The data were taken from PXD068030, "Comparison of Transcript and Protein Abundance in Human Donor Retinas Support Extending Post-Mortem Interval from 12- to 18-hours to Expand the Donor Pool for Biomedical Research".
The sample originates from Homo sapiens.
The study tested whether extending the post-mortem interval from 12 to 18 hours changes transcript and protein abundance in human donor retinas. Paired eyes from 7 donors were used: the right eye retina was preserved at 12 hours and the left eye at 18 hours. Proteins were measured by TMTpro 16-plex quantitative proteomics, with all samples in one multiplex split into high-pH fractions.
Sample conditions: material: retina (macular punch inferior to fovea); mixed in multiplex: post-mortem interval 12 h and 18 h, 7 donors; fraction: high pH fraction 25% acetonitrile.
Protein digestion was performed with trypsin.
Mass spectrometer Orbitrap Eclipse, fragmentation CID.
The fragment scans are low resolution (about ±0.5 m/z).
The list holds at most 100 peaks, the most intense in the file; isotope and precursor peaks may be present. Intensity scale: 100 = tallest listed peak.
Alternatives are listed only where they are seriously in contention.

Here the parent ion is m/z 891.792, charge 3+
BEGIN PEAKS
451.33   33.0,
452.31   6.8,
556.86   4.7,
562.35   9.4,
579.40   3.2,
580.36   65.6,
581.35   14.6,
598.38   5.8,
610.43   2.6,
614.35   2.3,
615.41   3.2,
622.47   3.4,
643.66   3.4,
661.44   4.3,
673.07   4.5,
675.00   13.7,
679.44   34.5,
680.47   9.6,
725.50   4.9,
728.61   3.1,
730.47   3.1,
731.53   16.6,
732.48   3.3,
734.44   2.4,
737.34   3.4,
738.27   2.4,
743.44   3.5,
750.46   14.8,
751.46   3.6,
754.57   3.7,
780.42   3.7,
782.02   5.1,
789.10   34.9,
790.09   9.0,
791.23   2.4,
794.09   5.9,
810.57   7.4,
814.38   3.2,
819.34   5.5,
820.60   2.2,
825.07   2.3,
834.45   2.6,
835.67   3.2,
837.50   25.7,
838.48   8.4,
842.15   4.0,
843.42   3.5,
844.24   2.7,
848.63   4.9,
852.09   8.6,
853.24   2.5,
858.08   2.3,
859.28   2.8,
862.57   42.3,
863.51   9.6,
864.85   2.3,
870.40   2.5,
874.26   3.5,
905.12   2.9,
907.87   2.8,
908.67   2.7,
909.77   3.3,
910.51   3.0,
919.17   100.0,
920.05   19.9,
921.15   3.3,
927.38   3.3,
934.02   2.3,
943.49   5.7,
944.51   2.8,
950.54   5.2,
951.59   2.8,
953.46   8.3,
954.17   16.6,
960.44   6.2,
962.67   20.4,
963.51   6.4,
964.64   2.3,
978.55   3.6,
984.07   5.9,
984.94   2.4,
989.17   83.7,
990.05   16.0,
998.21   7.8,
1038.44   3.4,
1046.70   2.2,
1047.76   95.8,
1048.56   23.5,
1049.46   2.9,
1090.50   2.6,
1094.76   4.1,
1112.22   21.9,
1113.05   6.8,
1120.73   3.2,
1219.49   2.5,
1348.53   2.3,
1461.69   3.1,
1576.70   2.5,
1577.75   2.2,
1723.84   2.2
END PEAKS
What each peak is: 451.33 -> y1; 580.36 -> y2; 679.44 -> y3; 750.46 -> y4; 837.50 -> y5; 950.54 -> y6; 615.41 -> b2; 743.44 -> b3; 814.38 -> b4; 943.49 -> b5; 1090.50 -> b6; 1219.49 -> b7; 1348.53 -> b8; 675.00 -> b8++; 1461.69 -> b9; 731.53 -> b9++; 1576.70 -> b10; 789.10 -> b10++; 1723.84 -> b11; 862.57 -> b11++; 919.17 -> b12++; 962.67 -> b13++; 1047.76 -> b15++; 1112.22 -> b16++; 562.35 -> y2-H2O; 661.44 -> y3-H2O; 953.46 -> b13-H2O++; 989.17 -> b14-H2O++; 581.35 -> y2 M+1; 680.47 -> y3 M+1; 751.46 -> y4 M+1; 838.48 -> y5 M+1; 944.51 -> b5 M+1; 951.59 -> y6 M+1; 1577.75 -> b10 M+1
Best candidate: [TMTpro]-FYQAEM[Oxidation]EELDFISAVEK[TMTpro]
Confidence: very high
Mods: a TMTpro tag on the N-terminus, oxidation on M6 and a TMTpro tag on K17
Elemental formula: C109[13C]14H187N21[15N]4O38S
Monoisotopic mass: 2672.3541 Da
Intensity explained: 69%
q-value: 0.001
Order not fixed by the main ion series: F1-Y2